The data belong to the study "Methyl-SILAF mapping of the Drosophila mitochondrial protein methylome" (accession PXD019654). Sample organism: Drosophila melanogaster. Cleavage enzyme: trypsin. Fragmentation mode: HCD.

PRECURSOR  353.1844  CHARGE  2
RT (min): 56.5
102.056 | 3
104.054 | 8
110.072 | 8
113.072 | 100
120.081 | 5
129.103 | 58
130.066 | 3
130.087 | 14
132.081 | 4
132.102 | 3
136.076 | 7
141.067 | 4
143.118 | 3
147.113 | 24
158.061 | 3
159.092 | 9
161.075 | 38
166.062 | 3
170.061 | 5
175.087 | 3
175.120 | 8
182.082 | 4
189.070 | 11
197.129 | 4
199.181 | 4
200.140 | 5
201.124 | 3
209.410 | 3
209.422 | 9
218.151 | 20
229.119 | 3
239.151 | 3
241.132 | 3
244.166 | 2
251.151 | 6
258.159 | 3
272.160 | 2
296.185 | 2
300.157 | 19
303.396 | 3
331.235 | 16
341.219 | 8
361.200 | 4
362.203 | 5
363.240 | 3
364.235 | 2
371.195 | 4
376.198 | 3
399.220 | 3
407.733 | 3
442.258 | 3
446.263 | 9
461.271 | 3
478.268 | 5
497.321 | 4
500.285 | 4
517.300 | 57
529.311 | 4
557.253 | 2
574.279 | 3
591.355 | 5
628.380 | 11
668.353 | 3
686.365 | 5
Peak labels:
- 147.113: y1
- 218.151: y2
- 331.235: y3
- 446.263: y4
- 517.300: y5
- 189.070: b2
- 129.103: y1-H2O
- 130.087: y1-NH3
- 200.140: y2-H2O
- 201.124: y2-NH3
- 161.075: a2
- 300.157: int ADL
- 371.195: int ADLA
- 104.054: immonium M
Peptide: GMADLAK 99%
Modifications: none
Elemental formula: C29H52N8O10S
Calculated mass: 704.3527 Da
Explained intensity: 49%